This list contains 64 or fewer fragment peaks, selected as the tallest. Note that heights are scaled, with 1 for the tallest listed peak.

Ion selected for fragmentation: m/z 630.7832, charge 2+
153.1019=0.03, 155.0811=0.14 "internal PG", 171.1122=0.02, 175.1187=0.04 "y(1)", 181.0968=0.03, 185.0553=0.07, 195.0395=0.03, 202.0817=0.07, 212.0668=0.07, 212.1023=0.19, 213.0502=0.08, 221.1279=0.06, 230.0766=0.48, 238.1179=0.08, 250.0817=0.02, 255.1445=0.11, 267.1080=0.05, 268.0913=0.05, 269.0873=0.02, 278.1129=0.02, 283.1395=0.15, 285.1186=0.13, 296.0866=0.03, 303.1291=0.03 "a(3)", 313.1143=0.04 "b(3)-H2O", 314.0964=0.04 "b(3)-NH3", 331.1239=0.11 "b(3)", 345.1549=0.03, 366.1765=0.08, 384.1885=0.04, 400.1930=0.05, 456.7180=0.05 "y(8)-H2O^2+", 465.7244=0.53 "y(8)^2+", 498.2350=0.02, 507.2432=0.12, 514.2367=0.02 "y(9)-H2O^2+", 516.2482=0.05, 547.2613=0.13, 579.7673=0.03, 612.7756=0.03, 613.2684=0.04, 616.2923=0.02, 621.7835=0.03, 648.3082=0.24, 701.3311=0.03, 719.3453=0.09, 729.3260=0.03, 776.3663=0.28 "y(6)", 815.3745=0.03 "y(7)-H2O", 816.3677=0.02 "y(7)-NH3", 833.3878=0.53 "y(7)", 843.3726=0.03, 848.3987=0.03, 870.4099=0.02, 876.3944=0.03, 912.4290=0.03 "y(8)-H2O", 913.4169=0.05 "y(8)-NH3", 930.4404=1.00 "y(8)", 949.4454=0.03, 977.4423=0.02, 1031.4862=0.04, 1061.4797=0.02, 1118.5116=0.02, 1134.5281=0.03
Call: QSDPGDTTHFR
Confidence: fairly high
Next best: none
Elemental formula: C52H77N17O20
Monoisotopic mass: 1259.5531 Da
Precursor error: -1.0 ppm
Matched intensity: 49%
Bond coverage: 4 of 10
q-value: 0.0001
Protein match: Alanine glycine permease (AVL55_12065, A0A126Q305)
Protein's organism: Alteromonas macleodii
Observed mass: 1259.552 Da
Stretches of unproven order: Q1-D3, D6-F10

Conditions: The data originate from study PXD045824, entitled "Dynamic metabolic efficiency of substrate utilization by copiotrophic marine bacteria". The study's record names Alteromonas macleodii and Ruegeria pomeroyi DSS-3. Experimental condition: strain: DSS-3; material: cells; medium: acetate. Protease for the digest: trypsin. For these measurements the instrument was Orbitrap Fusion.